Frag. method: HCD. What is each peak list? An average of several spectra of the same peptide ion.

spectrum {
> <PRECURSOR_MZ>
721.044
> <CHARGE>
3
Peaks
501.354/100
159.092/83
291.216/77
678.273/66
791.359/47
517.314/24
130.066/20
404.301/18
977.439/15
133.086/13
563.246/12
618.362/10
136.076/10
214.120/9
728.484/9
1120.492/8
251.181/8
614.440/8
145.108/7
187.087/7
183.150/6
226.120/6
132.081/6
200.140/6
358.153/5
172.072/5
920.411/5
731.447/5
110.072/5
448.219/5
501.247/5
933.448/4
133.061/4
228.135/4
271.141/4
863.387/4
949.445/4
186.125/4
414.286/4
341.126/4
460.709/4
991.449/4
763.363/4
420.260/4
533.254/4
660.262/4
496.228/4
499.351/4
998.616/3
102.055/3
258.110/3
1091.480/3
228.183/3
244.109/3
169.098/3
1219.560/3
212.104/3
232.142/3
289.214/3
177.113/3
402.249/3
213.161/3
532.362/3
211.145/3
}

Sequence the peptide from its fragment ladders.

Charge 3+ and m/z 721.044 put the neutral mass of the precursor at 2160.110 Da.

y ladder from the C-terminus, baseline water + proton = 19.018:
y1 291.216: +272.198 = K(+144.10)
y2 404.301: +113.085 = L/I
y3 501.354: +97.053 = P
y4 614.440: +113.086 = L/I
y5 728.484: +114.044 = N
y 998.616: +270.132 = a mass that would fit N + R
From the end of the y ladder to the whole peptide (MH+): 1162.50 = an unread stretch

b series (read from the N-terminus; start 1.007, a proton):
b1 232.142: +231.135 = S with the terminal +144.10
b3 448.219: +216.077 = a mass that would fit C + L/I, or D + T, or E + S
b4 563.246: +115.027 = D
b5 678.273: +115.027 = D
b6 791.359: +113.086 = L/I
b7 977.439: +186.080 = W

Joining the ladders at b 977.439 and y 998.616: 186.07 = W

The steps fix [iTRAQ4plex]-S[216.077 Da]DDLWW[270.132 Da]NLPLK[iTRAQ4plex], where a mass stands for residues that they leave open. L stands for leucine or isoleucine, which have the same mass.

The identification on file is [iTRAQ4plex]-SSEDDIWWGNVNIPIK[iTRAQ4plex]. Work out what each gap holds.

216.077 Da is SE, whose residues add up to 216.075.
270.132 Da is GNV, whose residues add up to 270.133.
The whole peptide comes to 2160.110 Da, against 2160.110 measured.

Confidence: 99%
Peak identities: y1 +K[iTRAQ4plex] at 291.216 | y2 +I at 404.301 | y3 +P at 501.354 | y3^2 at 251.181 | y4 +I at 614.440 | y5 +N at 728.484 | y8 +GNV at 998.616 | b1 +[iTRAQ4plex]-S at 232.142 | b3 +SE at 448.219 | b4 +D at 563.246 | b5 +D at 678.273 | b6 +I at 791.359 | b7 +W at 977.439 | b5-H2O at 660.262 | a6 at 763.363 | a7 at 949.445 | GN internal at 172.072 | IP-CO internal at 183.150 | NV-CO internal at 186.125 | NI-CO internal at 200.140 | IP internal at 211.145 | NV internal at 214.120 | NI internal at 228.135 | WG internal at 244.109 | GNV internal at 271.141 | WGN internal at 358.153 | Imm-E at 102.055 | Imm-W at 159.092 | tag ion at 145.108